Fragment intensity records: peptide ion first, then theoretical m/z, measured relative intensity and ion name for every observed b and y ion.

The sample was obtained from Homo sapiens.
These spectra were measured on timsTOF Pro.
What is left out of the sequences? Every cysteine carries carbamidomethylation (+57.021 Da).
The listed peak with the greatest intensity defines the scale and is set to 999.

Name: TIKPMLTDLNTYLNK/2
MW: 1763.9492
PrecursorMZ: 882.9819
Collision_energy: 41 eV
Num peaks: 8
261.16 999 y2
374.24 551 y3
571.33 897 b5
980.50 743 y8
1194.64 410 y10
1422.73 666 y12
1550.82 410 y13
1618.85 282 b14

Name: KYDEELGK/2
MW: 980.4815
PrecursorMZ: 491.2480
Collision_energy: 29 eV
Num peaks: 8
317.22 999 y3
536.24 836 b4
575.30 761 y5
665.28 517 b5
690.33 965 y6
778.36 700 b6
835.38 462 b7
853.39 822 y7

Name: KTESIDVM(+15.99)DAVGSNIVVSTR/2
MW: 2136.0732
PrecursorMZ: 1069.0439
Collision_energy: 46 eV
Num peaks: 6
674.34 418 b6
773.40 999 b7
875.49 604 y8
932.52 383 y9
1102.62 801 y11
1463.67 953 b14

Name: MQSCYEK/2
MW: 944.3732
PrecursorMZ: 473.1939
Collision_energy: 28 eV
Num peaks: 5
260.11 392 b2
439.22 999 y3
599.25 599 y4
686.28 343 y5
814.34 169 y6

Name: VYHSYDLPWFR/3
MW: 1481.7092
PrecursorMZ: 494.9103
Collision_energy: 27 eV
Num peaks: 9
303.16 999 y4++
400.20 400 b3
487.23 577 b4
508.27 784 y3
605.32 422 y4
718.40 466 y5
765.32 584 b6
878.40 503 b7
1083.53 540 y8

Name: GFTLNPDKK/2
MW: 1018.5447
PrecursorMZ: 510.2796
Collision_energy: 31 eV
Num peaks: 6
306.14 454 b3
419.23 377 b4
487.29 413 y4
601.33 999 y5
714.41 204 y6
815.46 479 y7

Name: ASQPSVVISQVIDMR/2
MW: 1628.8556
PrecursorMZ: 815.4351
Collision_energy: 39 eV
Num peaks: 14
287.14 829 b3
306.16 405 y2
384.19 823 b4
421.19 692 y3
534.27 529 y4
633.34 366 y5
669.36 477 b7
761.40 255 y6
782.44 496 b8
848.43 575 y7
1060.58 999 y9
1159.65 685 y10
1246.68 718 y11
1343.74 764 y12

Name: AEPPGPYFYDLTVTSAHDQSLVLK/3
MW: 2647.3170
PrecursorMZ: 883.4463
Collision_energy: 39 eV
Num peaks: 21
260.20 181 y2
298.14 379 b3
395.19 464 b4
549.30 999 y10++
599.82 506 y11++
712.33 110 b7
756.43 569 y14++
802.47 417 y7
895.47 746 y16++
939.53 548 y8
981.45 405 b18++
1010.56 181 y9
1045.48 447 b19++
1097.59 362 y10
1099.06 552 y19++
1127.57 236 y20++
1176.10 358 y21++
1198.64 245 y11
1224.63 552 y22++
1251.61 169 b23++
1297.71 228 y12